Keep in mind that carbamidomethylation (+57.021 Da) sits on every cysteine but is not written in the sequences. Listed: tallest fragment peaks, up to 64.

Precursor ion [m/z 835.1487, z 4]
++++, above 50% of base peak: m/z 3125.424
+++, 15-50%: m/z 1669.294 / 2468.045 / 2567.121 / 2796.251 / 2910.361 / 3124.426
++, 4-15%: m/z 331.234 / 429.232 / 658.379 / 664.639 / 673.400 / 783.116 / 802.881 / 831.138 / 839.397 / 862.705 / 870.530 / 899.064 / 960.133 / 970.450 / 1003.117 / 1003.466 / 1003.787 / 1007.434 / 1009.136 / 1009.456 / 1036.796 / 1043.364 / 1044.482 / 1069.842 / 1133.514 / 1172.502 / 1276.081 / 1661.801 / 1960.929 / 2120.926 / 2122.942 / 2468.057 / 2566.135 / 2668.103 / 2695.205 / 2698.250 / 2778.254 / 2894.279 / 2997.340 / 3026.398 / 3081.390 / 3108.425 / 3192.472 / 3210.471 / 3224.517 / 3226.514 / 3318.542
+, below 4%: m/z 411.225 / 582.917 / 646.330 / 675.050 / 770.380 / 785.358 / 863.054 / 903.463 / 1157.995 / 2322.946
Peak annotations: 331.234 [y3 +LAK]; 673.400 [y6 +RAD]; 903.463 [y8 +DD]; 802.881 [y14^2]; 1661.801 [y15 +G]; 2468.045 [y21]; 2567.121 [y22 +V]; 2695.205 [y23 +K]; 899.064 [y23^3]; 2796.251 [y24 +T]; 970.450 [y25^3 +L]; 3125.424 [y27 +TD]; 3224.517 [y28 +V]; 429.232 [b4]; 870.530 [b8]; 770.380 [b13^2]; 1003.117 [b26^3]; 2778.254 [y24-18]; 3108.425 [y27-17]; 411.225 [b4-18]; 1669.294 [p^2]
Plausible peptides:
#1 LVTDLTKVHT(-h2o)ECCHGDLLECADDRADLAK (25%)
#2 LVTDLTKVHTE(-h2o)CCHGDLLECADDRADLAK (15%)
These differ only in where the modification sits.

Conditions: Material from Homo sapiens was analysed. Protein cleavage by trypsin. Spectrometer: timsTOF Pro. The peak lists were processed by MaxQuant, which moves fragments of known charge to their 1+ m/z.